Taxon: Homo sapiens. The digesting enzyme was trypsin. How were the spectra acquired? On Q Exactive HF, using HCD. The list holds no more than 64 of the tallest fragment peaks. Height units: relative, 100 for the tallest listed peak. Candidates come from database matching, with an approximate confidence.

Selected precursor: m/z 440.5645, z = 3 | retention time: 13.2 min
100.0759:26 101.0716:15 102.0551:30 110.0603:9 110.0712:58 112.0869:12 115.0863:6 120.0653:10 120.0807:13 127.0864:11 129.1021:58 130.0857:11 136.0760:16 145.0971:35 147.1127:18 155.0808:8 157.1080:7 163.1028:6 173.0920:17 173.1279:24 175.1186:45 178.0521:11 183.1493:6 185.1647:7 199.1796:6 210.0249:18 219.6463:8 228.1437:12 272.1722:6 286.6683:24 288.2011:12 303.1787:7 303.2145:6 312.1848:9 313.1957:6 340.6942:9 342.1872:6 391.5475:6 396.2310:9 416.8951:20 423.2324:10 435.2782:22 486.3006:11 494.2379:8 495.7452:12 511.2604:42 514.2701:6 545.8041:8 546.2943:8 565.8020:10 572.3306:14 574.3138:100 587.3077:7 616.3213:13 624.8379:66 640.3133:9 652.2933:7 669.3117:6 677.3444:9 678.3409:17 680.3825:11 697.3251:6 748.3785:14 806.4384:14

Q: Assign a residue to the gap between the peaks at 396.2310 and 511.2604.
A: A residue mass of 115.0269, that of aspartate (D), matches the observed gap of 115.0294.

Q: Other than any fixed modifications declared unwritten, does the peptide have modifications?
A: None.

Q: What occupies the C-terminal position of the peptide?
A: Threonine (T)

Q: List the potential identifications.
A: RAPADEGHRPLT - high

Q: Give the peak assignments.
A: y1-H2O at 102.0551, Imm-H at 110.0712, Imm-R-NH3 at 112.0869, y1 at 120.0653, b3 2+ at 163.1028, b2 at 228.1437, y5-H2O 2+ at 303.1787, y5 2+ at 312.1848, y6 2+ at 340.6942, b4 at 396.2310, y4 at 486.3006, b5-NH3 at 494.2379, b9 2+ at 495.7452, b5 at 511.2604, y6 at 680.3825, b7 at 697.3251
Likely also present: ATGQRPHHFLR, charge 3, m/z 440.57; its peaks: b2 at 173.0920, y1 at 175.1186, y2 at 288.2011, b5 at 514.2701, y4 at 572.3306, b7 at 748.3785, y6 at 806.4384